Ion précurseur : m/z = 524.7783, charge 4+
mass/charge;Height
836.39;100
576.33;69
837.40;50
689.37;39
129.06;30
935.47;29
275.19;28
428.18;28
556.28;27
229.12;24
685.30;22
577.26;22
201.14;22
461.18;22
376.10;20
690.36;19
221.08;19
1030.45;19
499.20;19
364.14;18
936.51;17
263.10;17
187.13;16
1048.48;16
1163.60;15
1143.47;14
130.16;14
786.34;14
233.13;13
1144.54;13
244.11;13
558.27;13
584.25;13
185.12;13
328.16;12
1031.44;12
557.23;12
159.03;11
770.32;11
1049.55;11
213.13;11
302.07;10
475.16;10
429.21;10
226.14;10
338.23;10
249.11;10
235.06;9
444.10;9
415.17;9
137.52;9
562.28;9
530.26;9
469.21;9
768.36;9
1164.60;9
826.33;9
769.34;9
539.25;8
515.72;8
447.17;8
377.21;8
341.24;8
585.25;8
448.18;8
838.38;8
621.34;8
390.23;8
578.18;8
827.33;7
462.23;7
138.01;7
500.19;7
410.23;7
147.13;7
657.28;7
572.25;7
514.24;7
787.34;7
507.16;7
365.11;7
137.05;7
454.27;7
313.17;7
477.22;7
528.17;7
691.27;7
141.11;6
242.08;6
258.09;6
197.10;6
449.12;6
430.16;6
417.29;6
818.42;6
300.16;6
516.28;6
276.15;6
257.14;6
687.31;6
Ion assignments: 129.06: y(1)-18, 147.13: y(1), 242.08: b(2), 257.14: y(2)-18, 275.19: y(2), 313.17: b(3), 390.23: y(3), 410.23: b(4)-18, 428.18: b(4), 429.21: b(4) iso1, 461.18: y(4), 462.23: y(4) iso1, 499.20: b(5), 500.19: b(5) iso1, 515.72: b(10)-18^2+ or y(9)-18^2+, 539.25: b(6)-17, 556.28: b(6), 557.23: b(6) iso1, 558.27: y(5)-18, 572.25: b(11)-18^2+, 576.33: y(5), 577.26: y(5) iso1, 685.30: b(7), 689.37: y(6), 690.36: y(6) iso1, 768.36: b(8)-18, 786.34: b(8), 787.34: b(8) iso1, 836.39: y(7), 837.40: y(7) iso1, 935.47: y(8), 936.51: y(8) iso1, 1048.48: b(10) or y(9), 1163.60: y(10), 1164.60: y(10) iso1
Leading candidate: KLADAGETFDLVFIDADKK 99%
PTMs: none
Monoisotopic mass: 2095.0837 Da
Precursor mass error: +0.2 ppm
Intensity explained: 52%
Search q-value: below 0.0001
Taxon: Trichodesmium erythraeum
Stretches of unproven order: K1-L2, D10-L11

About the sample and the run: Sample source (organism): Trichodesmium erythraeum IMS101. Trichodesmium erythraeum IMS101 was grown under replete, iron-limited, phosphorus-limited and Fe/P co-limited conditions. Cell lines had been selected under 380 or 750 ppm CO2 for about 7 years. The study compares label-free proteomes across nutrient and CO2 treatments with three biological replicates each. Sample details: strain: IMS101. The protease here was trypsin. Data acquired on Orbitrap Fusion. MS2 resolution: low (0.5 m/z tolerance).